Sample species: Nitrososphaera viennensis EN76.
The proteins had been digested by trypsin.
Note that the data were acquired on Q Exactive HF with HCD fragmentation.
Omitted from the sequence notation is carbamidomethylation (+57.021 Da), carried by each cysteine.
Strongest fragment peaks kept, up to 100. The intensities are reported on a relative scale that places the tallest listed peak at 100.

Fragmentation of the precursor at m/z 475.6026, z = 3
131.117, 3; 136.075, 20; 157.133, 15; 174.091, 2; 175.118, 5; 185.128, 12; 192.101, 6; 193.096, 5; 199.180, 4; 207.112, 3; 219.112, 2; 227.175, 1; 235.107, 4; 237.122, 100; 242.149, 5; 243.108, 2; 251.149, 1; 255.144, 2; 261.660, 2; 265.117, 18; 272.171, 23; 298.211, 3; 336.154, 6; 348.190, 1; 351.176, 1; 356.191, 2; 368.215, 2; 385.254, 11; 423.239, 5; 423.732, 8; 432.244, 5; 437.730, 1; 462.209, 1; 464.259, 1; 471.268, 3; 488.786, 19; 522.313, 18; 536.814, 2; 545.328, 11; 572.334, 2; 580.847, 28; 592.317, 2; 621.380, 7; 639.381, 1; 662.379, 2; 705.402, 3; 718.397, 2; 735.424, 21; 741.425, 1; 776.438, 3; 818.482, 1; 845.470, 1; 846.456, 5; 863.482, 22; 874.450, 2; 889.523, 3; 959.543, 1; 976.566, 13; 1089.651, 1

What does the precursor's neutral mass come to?
1423.786 Da, the result of (m/z minus 1.00728) times 3.

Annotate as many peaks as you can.
175.118  y1
272.171  y2
385.254  y3
522.313  y4
261.660  y4^2
621.380  y5
735.424  y6
368.215  y6^2
863.482  y7
432.244  y7^2
976.566  y8
488.786  y8^2
1089.651  y9
545.328  y9^2
580.847  y10^2
662.379  y11^2
265.117  b2
336.154  b3
255.144  y2-NH3
718.397  y6-NH3
846.456  y7-NH3
423.732  y7-NH3^2
959.543  y8-NH3
536.814  y9-NH3^2
572.334  y10-NH3^2
237.122  a2
157.133  internal AL-CO
185.128  internal AL
199.180  internal LL-CO
207.112  internal YA-CO
227.175  internal LL
235.107  internal YA
242.149  internal LQ
243.108  internal QN
251.149  internal HL
298.211  internal ALL
348.190  internal YAL
351.176  internal NVH
356.191  internal LQN
464.259  internal NVHL
136.075  Imm-Y

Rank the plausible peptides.
TYALLQNVHLPR, very strong

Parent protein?
Uncharacterized protein (NVIE_023940, A0A060HNA3), residues 184 to 195.

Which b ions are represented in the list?
b2 and b3.